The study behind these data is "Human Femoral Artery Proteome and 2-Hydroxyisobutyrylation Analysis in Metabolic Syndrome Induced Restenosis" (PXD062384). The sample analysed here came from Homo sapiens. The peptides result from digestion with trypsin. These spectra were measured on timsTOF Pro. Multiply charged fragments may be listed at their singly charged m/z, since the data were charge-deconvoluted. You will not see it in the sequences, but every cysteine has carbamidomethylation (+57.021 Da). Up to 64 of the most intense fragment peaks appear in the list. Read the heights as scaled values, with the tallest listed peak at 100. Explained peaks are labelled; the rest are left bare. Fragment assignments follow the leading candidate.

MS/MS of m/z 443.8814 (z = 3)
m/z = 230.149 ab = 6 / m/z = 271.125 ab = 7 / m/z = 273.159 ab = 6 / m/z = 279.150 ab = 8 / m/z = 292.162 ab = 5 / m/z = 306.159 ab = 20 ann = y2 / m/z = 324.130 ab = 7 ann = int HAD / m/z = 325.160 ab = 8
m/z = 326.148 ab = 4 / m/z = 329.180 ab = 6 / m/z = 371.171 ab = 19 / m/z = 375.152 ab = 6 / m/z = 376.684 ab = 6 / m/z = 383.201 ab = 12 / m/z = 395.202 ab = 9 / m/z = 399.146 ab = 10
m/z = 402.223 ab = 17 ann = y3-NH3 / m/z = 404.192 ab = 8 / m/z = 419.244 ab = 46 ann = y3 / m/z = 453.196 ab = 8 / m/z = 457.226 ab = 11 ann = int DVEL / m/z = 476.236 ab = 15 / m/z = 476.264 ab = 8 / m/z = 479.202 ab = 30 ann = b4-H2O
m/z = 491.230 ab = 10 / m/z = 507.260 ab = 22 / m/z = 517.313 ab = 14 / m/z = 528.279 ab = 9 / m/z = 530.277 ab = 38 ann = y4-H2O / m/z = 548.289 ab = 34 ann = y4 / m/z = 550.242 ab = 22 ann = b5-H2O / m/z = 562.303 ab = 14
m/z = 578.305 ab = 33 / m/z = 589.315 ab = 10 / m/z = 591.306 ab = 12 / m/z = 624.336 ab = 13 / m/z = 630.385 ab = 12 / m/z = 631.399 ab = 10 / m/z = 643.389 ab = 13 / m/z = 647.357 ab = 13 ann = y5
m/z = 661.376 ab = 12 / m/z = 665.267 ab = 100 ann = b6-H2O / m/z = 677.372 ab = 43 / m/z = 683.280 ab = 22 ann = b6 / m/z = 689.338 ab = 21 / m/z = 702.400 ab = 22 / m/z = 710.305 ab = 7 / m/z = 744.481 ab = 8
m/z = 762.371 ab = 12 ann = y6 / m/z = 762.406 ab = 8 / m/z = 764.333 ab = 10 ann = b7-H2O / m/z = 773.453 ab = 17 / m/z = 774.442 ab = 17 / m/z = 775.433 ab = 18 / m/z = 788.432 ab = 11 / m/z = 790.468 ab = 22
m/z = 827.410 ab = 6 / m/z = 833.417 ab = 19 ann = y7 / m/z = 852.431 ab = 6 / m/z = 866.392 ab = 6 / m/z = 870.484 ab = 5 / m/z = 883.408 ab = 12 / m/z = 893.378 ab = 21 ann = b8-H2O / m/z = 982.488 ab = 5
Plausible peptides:
  EMVHADVELMR (99%)
Molecular formula: C55H92N16O18S2 | Theoretical neutral mass: 1328.6217 Da | Error: +0.5 ppm | Explained intensity: 43% | Bonds covered: 6 of 10 | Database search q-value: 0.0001 | From protein: GDP-mannose 4,6 dehydratase (GMDS, O60547) | Species: Homo sapiens | Precursor neutral mass: 1328.622 Da | Order not fixed by the main ion series: E1-H4, M10-R11